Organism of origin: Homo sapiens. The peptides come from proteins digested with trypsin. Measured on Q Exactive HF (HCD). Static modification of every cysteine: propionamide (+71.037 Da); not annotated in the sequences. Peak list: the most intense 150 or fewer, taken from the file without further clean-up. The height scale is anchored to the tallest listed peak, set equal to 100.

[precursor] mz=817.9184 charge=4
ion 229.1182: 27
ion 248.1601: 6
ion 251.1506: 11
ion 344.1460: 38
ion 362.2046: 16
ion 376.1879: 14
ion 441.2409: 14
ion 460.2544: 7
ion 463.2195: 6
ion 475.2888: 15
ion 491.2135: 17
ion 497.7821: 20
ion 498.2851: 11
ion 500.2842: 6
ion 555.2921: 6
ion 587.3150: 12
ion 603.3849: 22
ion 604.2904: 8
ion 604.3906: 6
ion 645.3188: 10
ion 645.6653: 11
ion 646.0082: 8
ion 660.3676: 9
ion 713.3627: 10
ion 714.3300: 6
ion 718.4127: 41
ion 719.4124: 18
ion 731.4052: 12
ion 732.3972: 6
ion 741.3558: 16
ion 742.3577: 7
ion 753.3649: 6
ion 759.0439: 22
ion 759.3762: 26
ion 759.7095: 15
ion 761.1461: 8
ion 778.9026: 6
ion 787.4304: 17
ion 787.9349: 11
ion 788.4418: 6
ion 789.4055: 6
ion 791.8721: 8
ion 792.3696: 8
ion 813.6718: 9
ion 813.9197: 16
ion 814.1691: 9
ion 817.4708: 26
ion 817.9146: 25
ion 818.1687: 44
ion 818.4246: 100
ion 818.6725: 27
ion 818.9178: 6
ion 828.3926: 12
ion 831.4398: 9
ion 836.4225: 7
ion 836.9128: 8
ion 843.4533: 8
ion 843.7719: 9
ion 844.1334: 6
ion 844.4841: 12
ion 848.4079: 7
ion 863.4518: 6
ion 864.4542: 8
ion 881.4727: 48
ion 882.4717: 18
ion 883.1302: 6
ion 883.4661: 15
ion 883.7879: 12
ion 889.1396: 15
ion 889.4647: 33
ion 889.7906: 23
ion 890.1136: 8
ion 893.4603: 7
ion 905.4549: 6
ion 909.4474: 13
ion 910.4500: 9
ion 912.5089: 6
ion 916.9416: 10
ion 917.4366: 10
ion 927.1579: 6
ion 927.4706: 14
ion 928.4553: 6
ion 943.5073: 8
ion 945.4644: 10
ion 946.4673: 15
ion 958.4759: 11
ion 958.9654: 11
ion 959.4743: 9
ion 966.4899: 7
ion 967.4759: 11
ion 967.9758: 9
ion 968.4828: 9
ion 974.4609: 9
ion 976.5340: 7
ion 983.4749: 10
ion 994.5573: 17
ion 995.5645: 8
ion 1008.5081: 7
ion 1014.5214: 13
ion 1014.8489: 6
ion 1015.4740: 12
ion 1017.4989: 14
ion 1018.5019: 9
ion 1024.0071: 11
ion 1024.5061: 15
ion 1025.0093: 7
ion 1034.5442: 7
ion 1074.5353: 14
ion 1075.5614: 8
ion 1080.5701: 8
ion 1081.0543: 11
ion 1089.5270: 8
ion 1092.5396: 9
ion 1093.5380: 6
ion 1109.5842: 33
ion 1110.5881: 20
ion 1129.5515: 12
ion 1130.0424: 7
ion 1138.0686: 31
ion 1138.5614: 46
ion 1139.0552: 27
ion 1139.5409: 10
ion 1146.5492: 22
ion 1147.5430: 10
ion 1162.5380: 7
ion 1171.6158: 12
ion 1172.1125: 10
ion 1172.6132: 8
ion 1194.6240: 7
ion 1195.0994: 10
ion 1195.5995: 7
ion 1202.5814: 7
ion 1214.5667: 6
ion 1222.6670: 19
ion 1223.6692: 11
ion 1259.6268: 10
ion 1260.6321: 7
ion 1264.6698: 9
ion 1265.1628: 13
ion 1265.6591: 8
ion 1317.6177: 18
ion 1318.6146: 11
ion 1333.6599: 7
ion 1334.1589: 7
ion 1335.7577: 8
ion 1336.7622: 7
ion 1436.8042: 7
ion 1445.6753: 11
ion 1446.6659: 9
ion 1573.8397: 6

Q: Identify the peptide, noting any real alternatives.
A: DLDFLHSVFQDQHLHTLLDLYDKINTK (confident)

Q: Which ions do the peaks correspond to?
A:
- 881.47: y7
- 1138.56: b19^2 isotope
- 718.41: y6
- 344.15: b3
- 1109.58: y9
- 1138.07: b19^2
- 229.12: b2
- 1139.06: b19^2 2nd isotope
- 759.38: b19^3 isotope
- 759.04: b19^3
- 603.38: y5
- 1110.59: y9 isotope
- 497.78: y8^2
- 1222.67: y10
- 882.47: y7 isotope
- 719.41: y6 isotope
- 1317.62: b11
- 787.43: y13^2
- 994.56: y8
- 491.21: b4
- 741.36: b6
- 813.92: p-NH3^4 isotope
- 362.20: y3
- 889.14: y22^3
- 759.71: b19^3 2nd isotope
- 1024.51: b17^2 isotope
- 475.29: y4
- 927.47: b8
- 1074.54: b9
- 376.19: int LDF
- 441.24: y7^2
- 909.45: b8-H2O
- 1265.16: y21^2 isotope
- 1171.62: y19^2
- 1129.55: b19-NH3^2
- 828.39: b7
- 1024.01: b17^2
- 1223.67: y10 isotope
- 251.15: int LH
- 967.48: b16^2
- 958.97: b16-NH3^2
- 1318.61: b11 isotope
- 787.93: y13^2 isotope
- 498.29: y8^2 isotope
- 958.48: b16-H2O^2
- 1445.68: b12
- 713.36: a6
- 917.44: b15^2 isotope
- 916.94: b15^2
- 1172.11: y19^2 isotope
- 645.32: b16^3
- 910.45: b8-H2O isotope
- 959.47: b16-NH3^2 isotope
- 967.98: b16^2 isotope
- 968.48: b16^2 2nd isotope
- 1092.54: y9-NH3
- 1264.67: y21^2
- 813.67: p-NH3^4
- 814.17: p-NH3^4 2nd isotope
- 792.37: b13^2 isotope
- 1080.57: b18^2
- 864.45: y7-NH3
- 604.29: b5
- 1335.76: y11
- 995.56: y8 isotope
- 1265.66: y21^2 2nd isotope
- 791.87: b13^2
- 1172.61: y19^2 2nd isotope
- 843.45: y21^3
- 1336.76: y11 isotope
- 976.53: y16^2
- 1194.62: b20^2
- 1202.58: b10
- 1436.80: y12
- 1333.66: b22^2
- 1025.01: b17^2 2nd isotope
- 1334.16: b22^2 isotope
- 742.36: b6 isotope
- 848.41: b14^2
- 863.45: y7-H2O
- 248.16: y2
- 732.40: y18^3
- 714.33: b12-H2O^2
- 1093.54: y9-NH3 isotope
- 1573.84: y13
- 463.22: a4
- 912.51: y15^2
- 788.44: y13^2 2nd isotope
- 555.29: y9^2
- 604.39: y5 isotope

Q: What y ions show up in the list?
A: y2, y3, y4, y5, y6, y7, y8, y9, y10, y11, y12, y13, y15, y16, y18, y19, y21 and y22.

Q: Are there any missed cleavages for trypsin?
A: The enzyme failed to cut after K23, giving a count of 1.

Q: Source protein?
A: Peripheral plasma membrane protein CASK (CASK, O14936), residues 367 to 393.